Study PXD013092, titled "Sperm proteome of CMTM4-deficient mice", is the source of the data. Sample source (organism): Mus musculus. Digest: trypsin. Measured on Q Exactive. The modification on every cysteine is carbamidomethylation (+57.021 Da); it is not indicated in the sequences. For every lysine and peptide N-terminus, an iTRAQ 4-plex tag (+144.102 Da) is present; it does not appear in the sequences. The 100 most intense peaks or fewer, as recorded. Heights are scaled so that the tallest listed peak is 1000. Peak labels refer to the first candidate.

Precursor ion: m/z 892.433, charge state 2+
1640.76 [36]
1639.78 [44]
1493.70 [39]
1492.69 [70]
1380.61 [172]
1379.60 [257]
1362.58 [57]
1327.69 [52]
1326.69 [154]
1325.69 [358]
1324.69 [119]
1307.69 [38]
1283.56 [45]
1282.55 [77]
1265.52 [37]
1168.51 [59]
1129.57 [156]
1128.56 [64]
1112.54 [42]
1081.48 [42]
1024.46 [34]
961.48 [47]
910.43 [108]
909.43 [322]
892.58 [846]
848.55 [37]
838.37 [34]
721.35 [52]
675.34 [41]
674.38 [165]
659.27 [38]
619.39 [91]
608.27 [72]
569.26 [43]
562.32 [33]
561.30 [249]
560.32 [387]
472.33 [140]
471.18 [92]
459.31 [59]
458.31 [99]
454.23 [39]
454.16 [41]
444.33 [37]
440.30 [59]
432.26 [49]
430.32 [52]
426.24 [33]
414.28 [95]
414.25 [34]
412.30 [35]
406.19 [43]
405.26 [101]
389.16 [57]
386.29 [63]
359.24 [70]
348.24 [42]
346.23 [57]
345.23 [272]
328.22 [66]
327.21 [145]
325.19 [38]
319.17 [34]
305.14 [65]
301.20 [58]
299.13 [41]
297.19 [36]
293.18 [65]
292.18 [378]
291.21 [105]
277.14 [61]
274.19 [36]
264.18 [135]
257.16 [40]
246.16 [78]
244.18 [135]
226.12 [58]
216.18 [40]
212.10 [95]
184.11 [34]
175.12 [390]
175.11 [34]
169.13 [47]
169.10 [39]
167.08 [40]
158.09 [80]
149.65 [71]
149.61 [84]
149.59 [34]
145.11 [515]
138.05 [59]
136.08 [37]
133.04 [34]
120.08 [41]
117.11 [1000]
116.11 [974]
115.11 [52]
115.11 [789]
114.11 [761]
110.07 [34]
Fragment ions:
- tag reporter, 117.11
- tag reporter, 116.11
- tag reporter, 115.11
- tag reporter, 114.11
- whole tag, 145.11
- y1, 175.12
- b1, 292.18
- y8, 909.43
- y13, 1379.60
- y13 isotope, 1380.61
- a1, 264.18
- y8 isotope, 910.43
- b2, 405.26
- int. PNSGD, 471.18
- y1-NH3, 158.09
- y2, 246.16
- y12, 1282.55
- y5, 608.27
- y14, 1492.69
- b1 isotope, 293.18
- y11, 1168.51
- y3-NH3, 389.16
- y13-NH3, 1362.58
- y6, 721.35
- tag reporter, 115.11
- y12 isotope, 1283.56
- y3, 406.19
- y10, 1081.48
- imm(F), 120.08
- int. PNS, 299.13
- y14 isotope, 1493.70
- int. LPN, 325.19
- y12-NH3, 1265.52
- imm(C(cam)), 133.04
- y9, 1024.46
Candidate peptides:
#1 FLPNSGDSTLAMCAR, 99%
Elemental formula: C72[13C]3H122N21[15N]O24S2; Share of listed intensity explained: 55%; Cleavages seen: 12 of 14; From protein: DDB1- and CUL4-associated factor 8 (Dcaf8, Q8N7N5); Location: 238-252; Neutral mass: 1782.851 Da; Residues whose order the peaks leave open: S8-T9, A11-M12